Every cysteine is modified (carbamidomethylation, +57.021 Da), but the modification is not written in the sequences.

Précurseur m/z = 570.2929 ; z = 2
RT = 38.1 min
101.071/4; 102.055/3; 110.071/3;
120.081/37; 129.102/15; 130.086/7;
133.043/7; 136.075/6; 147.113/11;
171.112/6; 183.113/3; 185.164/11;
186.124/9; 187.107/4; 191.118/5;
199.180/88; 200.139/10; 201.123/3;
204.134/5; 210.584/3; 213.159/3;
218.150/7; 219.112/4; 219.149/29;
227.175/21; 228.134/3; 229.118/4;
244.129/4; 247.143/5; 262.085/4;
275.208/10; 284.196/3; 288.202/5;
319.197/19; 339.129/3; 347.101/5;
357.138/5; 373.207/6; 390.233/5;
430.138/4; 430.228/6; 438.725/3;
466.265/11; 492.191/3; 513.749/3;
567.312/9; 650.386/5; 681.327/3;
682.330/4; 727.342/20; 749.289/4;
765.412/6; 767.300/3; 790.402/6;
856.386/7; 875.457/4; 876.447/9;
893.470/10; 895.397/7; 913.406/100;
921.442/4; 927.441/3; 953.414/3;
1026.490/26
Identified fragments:
102.055  Imm-E
120.081  Imm-F
129.102  y1-18
130.086  y1-17
133.043  Imm-C(cam)
147.113  y1
171.112  int. LG
199.180  a2
200.139  y2-18
201.123  y2-17
218.150  y2
227.175  b2
262.085  int. CT
284.196  b3
319.197  y3
347.101  int. GEC
466.265  y4
513.749  y9^2
567.312  y5
727.342  y6
856.386  y7
895.397  y8-18
913.406  y8
1026.490  y9
Sequence: ILGECTFTAK, high
Formula: C50H82N12O16S
Error: +1.8 ppm
Cleavages seen: 9 of 9
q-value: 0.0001
Protein match: Uncharacterized protein LOC116287358 isoform X1 (LOC116287358, A0A6P8H366)
Position in protein: 514-523
Order not shown by the fragments: none

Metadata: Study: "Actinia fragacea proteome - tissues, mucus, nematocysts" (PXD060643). The sample was obtained from Actinia fragacea. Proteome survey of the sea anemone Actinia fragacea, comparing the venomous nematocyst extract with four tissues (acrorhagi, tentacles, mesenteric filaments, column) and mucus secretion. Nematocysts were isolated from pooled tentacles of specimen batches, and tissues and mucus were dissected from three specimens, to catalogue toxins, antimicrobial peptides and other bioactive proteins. Sample details: material: nematocysts; extract: SDT buffer protein extract, trypsin digest. The peptides come from proteins digested with trypsin. Tandem mass spectra were obtained on Q Exactive HF.